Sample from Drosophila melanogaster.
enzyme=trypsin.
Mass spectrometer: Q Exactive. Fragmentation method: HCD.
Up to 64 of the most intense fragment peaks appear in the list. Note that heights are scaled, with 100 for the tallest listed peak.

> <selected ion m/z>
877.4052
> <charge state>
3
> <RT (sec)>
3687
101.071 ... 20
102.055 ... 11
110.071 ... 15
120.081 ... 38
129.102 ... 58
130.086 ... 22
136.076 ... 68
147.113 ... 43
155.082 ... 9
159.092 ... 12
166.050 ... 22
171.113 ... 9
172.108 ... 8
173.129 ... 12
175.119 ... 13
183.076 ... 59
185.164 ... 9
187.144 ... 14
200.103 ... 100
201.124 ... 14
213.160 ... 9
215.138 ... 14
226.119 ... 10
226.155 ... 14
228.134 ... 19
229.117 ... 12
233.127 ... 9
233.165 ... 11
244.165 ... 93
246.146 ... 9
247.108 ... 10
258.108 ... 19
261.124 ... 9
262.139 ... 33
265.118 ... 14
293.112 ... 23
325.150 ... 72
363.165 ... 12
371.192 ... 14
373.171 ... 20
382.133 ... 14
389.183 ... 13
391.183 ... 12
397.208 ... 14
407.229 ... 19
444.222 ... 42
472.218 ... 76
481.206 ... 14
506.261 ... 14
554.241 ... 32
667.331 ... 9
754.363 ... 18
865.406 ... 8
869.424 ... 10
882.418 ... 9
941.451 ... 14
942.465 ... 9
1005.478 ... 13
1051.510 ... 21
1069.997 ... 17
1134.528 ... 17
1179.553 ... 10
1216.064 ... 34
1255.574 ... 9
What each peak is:
- b2, 200.103
- imm Y, 136.076
- b2-NH3, 183.076
- y1-H2O, 129.102
- y1, 147.113
- y19++, 1216.064
- y2, 262.139
- y4, 554.241
- y1-NH3, 130.086
- imm Q, 101.071
- y3-H2O, 373.171
- y6, 754.363
- y18++, 1134.528
- y17++, 1069.997
- internal-EIQ, 371.192
- y15++, 941.451
- y16++, 1005.478
- y3, 391.183
- b3, 363.165
- imm E, 102.055
- y7, 882.418
- y5, 667.331
- y7-NH3, 865.406
- a2, 172.108
Possible sequences:
1. AQYEEQMQINRDEIQSLYEDK - near certain
PTMs: none
Chemical formula: C111H172N30O42S
Precursor mass error: -1.1 ppm
Bonds covered: 12 of 20
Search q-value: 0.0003
Precursor neutral mass: 2629.194 Da
Residues whose order the peaks leave open: A1-Q2, M7-I14